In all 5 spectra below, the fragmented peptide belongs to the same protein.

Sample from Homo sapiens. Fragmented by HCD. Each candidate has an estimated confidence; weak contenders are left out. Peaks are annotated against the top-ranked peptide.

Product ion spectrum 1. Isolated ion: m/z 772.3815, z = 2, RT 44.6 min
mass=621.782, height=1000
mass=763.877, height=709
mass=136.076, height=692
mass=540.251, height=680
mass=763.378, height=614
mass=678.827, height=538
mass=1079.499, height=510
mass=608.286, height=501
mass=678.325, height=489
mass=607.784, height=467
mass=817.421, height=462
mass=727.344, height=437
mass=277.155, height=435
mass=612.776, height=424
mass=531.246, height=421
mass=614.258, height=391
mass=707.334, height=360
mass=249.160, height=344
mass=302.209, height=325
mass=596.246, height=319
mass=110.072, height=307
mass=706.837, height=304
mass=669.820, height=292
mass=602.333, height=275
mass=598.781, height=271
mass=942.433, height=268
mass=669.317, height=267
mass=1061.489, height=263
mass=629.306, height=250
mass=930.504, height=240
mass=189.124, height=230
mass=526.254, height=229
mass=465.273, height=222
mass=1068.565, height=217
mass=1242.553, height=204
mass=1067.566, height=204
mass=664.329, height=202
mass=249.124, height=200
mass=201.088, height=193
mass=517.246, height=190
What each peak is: 189.124 (y2); 302.209 (y3); 465.273 (y4); 602.333 (y5); 817.421 (y7); 930.504 (y8); 1067.566 (y9); 614.258 (b5); 727.344 (b6); 942.433 (b8); 1079.499 (b9); 540.251 (b9(2+)); 1242.553 (b10); 621.782 (b10(2+)); 678.325 (b11(2+)); 706.837 (b12(2+)); 596.246 (b5-H2O); 1061.489 (b9-H2O); 531.246 (b9-H2O(2+)); 612.776 (b10-H2O(2+)); 669.317 (b11-H2O(2+)); 249.124 (a2); 763.378 (precursor-H2O(2+)); 763.877 (precursor-NH3(2+)); 201.088 (internal AE); 249.160 (internal YL-CO); 277.155 (internal YL); 110.072 (imm. H); 136.076 (imm. Y); 669.820 (b11-H2O(2+) iso1); 678.827 (b11(2+) iso1); 707.334 (b12(2+) iso1); 1068.565 (y9 iso1)
Sequence: EFAEHITNHYLGL
Assignment confidence: 0.99

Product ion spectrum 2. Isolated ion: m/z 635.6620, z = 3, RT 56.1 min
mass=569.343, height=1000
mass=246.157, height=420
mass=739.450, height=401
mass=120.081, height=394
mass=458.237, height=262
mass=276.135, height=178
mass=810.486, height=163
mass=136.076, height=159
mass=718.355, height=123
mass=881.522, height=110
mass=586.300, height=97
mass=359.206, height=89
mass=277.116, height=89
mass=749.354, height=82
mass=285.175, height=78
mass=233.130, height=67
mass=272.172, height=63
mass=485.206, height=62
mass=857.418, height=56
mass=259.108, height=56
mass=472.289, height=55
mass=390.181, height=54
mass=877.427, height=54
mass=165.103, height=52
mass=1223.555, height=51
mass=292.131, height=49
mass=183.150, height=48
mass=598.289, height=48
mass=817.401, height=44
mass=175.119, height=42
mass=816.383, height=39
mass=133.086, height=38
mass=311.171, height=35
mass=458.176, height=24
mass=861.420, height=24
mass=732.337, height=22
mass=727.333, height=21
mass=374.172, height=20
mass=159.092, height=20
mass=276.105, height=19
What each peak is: 175.119 (y1); 272.172 (y2); 359.206 (y3); 472.289 (y4); 569.343 (y5); 285.175 (y5(2+)); 739.450 (y7); 810.486 (y8); 881.522 (y9); 276.135 (b2); 390.181 (b3); 586.300 (b5); 877.427 (b7); 1223.555 (b11); 259.108 (b2-NH3); 732.337 (b6-NH3); 292.131 (internal YQ); 311.171 (internal NPV); 120.081 (imm. F); 136.076 (imm. Y)
Sequence: FQNPVYQM[Oxidation]AAGLPLSPR
Assignment confidence: 0.99

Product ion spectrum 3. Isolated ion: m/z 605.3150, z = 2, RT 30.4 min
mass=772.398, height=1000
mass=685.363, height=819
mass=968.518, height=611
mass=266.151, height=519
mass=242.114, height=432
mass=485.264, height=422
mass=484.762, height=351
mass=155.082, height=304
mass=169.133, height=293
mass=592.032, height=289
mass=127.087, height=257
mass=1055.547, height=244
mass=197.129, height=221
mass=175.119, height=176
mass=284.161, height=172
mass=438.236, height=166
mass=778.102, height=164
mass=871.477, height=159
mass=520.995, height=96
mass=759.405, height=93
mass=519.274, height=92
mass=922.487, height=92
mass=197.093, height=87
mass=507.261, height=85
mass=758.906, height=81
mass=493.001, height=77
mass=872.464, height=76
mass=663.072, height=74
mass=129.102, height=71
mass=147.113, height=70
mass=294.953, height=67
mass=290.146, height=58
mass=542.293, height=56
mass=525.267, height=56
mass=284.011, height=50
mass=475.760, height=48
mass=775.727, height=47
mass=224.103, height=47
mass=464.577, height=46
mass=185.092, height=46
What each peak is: 175.119 (y1); 290.146 (y2); 685.363 (y6); 772.398 (y7); 968.518 (y9); 484.762 (y9(2+)); 1055.547 (y10); 155.082 (b2); 242.114 (b3); 438.236 (b5); 525.267 (b6); 475.760 (y9-H2O(2+)); 519.274 (y10-H2O(2+)); 224.103 (b3-H2O); 507.261 (b6-H2O); 127.087 (a2); 169.133 (internal PV-CO); 185.092 (internal PS); 197.129 (internal PV); 266.151 (internal SPV-H2O); 284.161 (internal SPV); 485.264 (y9(2+) iso1)
Sequence: GPSPVSPNALDR
Assignment confidence: 0.99

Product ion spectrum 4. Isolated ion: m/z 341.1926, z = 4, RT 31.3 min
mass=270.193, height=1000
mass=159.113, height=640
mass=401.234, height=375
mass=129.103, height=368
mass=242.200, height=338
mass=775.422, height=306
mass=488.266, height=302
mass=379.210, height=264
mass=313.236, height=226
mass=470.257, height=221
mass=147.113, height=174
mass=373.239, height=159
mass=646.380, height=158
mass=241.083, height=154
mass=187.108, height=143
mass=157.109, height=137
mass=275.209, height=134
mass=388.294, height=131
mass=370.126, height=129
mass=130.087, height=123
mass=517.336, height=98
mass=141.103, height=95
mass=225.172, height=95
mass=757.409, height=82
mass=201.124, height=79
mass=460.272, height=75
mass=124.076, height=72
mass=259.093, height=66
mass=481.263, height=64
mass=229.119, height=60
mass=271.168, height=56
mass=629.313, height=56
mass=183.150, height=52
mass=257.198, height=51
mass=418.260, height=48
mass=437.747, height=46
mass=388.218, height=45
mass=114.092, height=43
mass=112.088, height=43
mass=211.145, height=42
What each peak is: 147.113 (y1); 275.209 (y2); 388.294 (y3); 517.336 (y4); 646.380 (y5); 775.422 (y6); 388.218 (y6(2+)); 437.747 (y7(2+)); 481.263 (y8(2+)); 270.193 (b2); 401.234 (b3); 488.266 (b4); 129.103 (y1-H2O); 130.087 (y1-NH3); 257.198 (y2-H2O); 757.409 (y6-H2O); 379.210 (y6-H2O(2+)); 470.257 (b4-H2O); 242.200 (a2); 373.239 (a3); 460.272 (a4); 159.113 (internal SV-CO); 187.108 (internal SV); 201.124 (internal VE-CO); 229.119 (internal VE); 241.083 (internal EE-H2O); 259.093 (internal EE); 112.088 (imm. R-NH3)
Sequence: RLMSVEEELKK
Assignment confidence: 0.99

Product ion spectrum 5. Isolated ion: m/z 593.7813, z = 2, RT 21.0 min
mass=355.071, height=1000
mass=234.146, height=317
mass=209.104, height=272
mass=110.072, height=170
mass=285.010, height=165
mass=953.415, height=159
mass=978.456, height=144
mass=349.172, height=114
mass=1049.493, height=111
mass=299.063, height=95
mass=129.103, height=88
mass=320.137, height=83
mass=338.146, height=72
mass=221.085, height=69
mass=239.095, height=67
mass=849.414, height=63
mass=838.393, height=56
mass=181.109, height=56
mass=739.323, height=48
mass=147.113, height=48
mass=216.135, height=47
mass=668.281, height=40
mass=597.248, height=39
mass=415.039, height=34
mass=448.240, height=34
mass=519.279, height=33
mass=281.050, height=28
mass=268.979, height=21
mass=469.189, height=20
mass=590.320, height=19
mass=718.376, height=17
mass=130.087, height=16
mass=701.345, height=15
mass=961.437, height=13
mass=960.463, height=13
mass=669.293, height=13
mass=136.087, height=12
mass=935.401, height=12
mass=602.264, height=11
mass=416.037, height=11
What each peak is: 147.113 (y1); 234.146 (y2); 349.172 (y3); 448.240 (y4); 519.279 (y5); 590.320 (y6); 718.376 (y7); 849.414 (y8); 978.456 (y9); 1049.493 (y10); 209.104 (b2); 338.146 (b3); 469.189 (b4); 597.248 (b5); 668.281 (b6); 739.323 (b7); 838.393 (b8); 953.415 (b9); 129.103 (y1-H2O); 130.087 (y1-NH3); 216.135 (y2-H2O); 701.345 (y7-NH3); 960.463 (y9-H2O); 961.437 (y9-NH3); 320.137 (b3-H2O); 935.401 (b9-H2O); 181.109 (a2); 110.072 (imm. H)
Sequence: HAEMQAAVDSK
Assignment confidence: 0.99

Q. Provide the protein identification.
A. Disabled homolog 2-interacting protein (DAB2IP, Q5VWQ8).

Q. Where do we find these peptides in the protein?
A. EFAEHITNHYLGL (347-359), FQNPVYQMAAGLPLSPR (828-844), GPSPVSPNALDR (990-1001), RLMSVEEELKK (1105-1115), HAEMQAAVDSK (1117-1127).

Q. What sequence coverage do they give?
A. Of the 1189 residues in the protein, the peptides cover 64, or 5%.